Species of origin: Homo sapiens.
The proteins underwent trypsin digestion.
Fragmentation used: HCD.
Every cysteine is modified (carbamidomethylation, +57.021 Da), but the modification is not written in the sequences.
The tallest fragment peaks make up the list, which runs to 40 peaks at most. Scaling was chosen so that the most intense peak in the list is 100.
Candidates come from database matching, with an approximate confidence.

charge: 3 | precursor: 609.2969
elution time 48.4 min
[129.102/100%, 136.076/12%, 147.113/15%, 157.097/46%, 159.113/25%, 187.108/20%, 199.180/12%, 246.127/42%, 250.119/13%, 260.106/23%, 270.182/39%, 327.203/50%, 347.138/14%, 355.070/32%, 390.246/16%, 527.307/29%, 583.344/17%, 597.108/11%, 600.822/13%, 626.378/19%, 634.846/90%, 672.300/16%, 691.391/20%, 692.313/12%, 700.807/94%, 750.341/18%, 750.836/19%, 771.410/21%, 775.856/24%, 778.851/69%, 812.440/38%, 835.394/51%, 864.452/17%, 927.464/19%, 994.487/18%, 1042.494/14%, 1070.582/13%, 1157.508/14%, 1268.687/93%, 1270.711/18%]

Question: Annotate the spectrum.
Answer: y1 147.113, y3 390.246, y4 527.307, y5 626.378, y7 812.440, y8 927.464, y9 1042.494, y12(2+) 672.300, y13(2+) 700.807, y14(2+) 750.341, y15(2+) 778.851, y16(2+) 835.394, b1 157.097, b2 270.182, b3 327.203, a1 129.102, y14(2+) iso1 750.836

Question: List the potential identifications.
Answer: [Carbamyl]-ILGVGGEDDDGEVHRSK (0.99)

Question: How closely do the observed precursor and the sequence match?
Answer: Since the calculated m/z is 609.2940, the error works out to +4.7 ppm.

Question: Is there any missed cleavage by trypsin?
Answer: Missed sites: 1, after R15.